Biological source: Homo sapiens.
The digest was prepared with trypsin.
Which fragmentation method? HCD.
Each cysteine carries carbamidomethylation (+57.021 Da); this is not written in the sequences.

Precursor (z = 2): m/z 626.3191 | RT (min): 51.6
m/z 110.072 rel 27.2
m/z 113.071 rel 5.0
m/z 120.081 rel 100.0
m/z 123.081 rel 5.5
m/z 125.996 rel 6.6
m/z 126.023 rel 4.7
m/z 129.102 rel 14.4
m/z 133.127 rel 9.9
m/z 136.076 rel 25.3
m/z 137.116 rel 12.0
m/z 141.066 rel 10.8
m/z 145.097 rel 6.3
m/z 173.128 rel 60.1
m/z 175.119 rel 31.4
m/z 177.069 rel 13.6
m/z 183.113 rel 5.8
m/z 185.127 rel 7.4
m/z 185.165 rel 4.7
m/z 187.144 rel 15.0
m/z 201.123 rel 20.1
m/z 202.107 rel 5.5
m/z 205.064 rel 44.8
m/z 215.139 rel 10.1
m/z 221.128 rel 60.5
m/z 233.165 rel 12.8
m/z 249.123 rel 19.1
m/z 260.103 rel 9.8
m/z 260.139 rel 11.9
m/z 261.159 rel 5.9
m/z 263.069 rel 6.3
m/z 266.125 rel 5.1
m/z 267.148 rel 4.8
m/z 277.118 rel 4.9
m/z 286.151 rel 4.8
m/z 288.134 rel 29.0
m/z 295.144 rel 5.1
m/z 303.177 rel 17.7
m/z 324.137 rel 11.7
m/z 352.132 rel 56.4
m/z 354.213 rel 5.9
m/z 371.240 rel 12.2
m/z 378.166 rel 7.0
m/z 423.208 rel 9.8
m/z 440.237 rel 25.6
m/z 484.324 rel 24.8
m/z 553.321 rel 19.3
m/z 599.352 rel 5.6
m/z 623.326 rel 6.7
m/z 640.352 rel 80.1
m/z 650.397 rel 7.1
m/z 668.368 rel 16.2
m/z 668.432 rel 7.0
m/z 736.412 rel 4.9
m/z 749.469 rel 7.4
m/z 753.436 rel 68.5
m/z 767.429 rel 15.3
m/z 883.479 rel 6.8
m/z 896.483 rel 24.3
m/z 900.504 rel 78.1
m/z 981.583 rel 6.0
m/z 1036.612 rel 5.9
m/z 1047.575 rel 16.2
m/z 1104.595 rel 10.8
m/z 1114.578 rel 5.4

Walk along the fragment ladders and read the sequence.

The uncharged mass of the precursor at m/z 626.3191 (2+) is 1250.624 Da.

y ions read from the C-terminal end; the starting point is water plus a proton (19.018):
y1 175.119: +156.101 = R
y2 303.177: +128.058 = Q
y3 440.237: +137.060 = H
y4 553.321: +113.084 = L/I
y5 640.352: +87.031 = S
y6 753.436: +113.084 = L/I
y7 900.504: +147.068 = F
y8 1047.575: +147.071 = F
y9 1104.595: +57.020 = G
The last y ion falls 147.04 short of MH+, which corresponds to M(+15.99)

b-ion series, N-terminus onward, starting at 1.007 (a proton):
b2 205.064: +204.057 = possibly G + M(+15.99)
b3 352.132: +147.068 = F

The matched peptide reads M[Oxidation]GFFLSLHQR and has a calculated mass of 1250.623 Da. Note that the steps do not separate L from I.

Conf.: confident
Matched peaks:
110.072,immonium H
120.081,immonium F
141.066,b2-CH4SO
173.128,LS-CO internal
175.119,y1
177.069,a2
183.113,LS-H2O internal
201.123,LS internal
205.064,b2
233.165,FL-CO internal
261.159,FL internal
266.125,HQ internal
267.148,FF-CO internal
286.151,y2-NH3
288.134,b3-CH4SO
295.144,FF internal
303.177,y2
324.137,a3
352.132,b3
423.208,y3-NH3
440.237,y3
553.321,y4
623.326,y5-NH3
640.352,y5
736.412,y6-NH3
753.436,y6
883.479,y7-NH3
900.504,y7
1047.575,y8
1104.595,y9